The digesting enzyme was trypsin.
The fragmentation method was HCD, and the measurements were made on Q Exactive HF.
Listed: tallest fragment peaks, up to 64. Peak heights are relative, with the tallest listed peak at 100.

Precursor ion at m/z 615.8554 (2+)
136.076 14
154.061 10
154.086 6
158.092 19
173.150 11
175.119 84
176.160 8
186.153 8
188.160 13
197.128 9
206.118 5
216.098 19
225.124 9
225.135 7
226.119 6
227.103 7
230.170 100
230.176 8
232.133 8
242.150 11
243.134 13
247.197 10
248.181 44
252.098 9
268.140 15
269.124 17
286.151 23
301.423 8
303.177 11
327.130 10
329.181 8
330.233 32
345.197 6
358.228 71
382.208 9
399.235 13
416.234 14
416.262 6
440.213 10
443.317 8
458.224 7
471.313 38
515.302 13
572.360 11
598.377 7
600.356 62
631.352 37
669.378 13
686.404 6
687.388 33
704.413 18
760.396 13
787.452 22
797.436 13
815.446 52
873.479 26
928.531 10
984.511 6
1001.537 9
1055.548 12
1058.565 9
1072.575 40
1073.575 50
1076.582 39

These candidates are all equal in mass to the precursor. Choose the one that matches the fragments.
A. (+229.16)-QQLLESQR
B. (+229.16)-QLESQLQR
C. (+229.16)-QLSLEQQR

(+229.16)-QLESQLQR (B).

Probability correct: 99%
Peaks accounted for: 175.119 = y1 | 303.177 = y2 | 416.262 = y3 | 631.352 = y5 | 760.396 = y6 | 873.479 = y7 | 358.228 = b1 | 471.313 = b2 | 600.356 = b3 | 687.388 = b4 | 815.446 = b5 | 928.531 = b6 | 158.092 = y1-17 | 286.151 = y2-17 | 399.235 = y3-17 | 669.378 = b4-18 | 797.436 = b5-18 | 330.233 = a1 | 443.317 = a2 | 572.360 = a3 | 787.452 = a5 | 216.098 = internal-SQ | 225.124 = internal-LE-18 | 242.150 = internal-QL | 243.134 = internal-LE | 329.181 = internal-SQL | 458.224 = internal-LESQ | 230.170 = whole tag